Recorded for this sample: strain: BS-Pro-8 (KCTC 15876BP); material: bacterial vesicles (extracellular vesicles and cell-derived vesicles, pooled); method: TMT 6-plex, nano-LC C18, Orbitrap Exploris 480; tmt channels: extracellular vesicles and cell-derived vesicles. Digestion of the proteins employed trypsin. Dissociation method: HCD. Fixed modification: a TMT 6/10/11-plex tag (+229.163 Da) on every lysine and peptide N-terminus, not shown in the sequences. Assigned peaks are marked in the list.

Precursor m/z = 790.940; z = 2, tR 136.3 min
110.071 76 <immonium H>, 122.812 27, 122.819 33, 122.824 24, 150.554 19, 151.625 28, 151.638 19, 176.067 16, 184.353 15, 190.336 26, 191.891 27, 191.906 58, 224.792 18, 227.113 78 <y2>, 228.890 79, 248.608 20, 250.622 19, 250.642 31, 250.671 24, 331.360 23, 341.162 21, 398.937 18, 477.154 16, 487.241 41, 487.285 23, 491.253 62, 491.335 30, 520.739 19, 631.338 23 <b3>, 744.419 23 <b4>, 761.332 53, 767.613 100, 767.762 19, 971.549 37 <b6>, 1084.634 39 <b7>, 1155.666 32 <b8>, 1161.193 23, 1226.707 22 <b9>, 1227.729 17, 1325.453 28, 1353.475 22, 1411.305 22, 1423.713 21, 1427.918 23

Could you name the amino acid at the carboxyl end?
The residue is alanine (A).

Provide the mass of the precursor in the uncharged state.
Neutral mass = 2 × (m/z − 1.00728) = 1579.865 Da.

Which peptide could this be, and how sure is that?
QWSLLNLAAQHA 99%